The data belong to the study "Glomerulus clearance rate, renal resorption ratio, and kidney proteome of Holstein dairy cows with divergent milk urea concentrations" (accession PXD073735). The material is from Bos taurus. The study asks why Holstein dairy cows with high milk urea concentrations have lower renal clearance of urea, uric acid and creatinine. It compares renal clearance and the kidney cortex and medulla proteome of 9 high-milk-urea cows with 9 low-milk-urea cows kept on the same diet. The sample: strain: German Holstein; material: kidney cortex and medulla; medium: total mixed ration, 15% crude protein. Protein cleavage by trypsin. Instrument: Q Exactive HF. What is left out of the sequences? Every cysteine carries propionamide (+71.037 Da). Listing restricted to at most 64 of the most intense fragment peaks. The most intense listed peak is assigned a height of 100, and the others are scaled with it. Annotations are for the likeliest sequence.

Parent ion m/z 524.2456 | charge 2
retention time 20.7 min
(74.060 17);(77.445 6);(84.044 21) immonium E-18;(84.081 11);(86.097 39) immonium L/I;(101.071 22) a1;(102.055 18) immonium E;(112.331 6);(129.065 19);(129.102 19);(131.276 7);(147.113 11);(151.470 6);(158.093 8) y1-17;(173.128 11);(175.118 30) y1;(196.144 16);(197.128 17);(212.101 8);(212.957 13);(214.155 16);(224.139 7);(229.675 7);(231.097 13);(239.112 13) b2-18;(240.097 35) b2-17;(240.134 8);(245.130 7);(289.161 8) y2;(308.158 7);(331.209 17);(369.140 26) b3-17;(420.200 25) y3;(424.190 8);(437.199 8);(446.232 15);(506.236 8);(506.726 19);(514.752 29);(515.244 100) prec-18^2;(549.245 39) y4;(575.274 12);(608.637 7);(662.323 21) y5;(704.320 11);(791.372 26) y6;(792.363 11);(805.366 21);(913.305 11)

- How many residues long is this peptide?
  Length: 8 residues.

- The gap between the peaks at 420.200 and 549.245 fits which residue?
  Taking the difference yields 129.045, in agreement with glutamate (E), residue mass 129.043.

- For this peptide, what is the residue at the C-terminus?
  Residue: arginine (R).

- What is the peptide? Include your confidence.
  QQEIEMNR, confident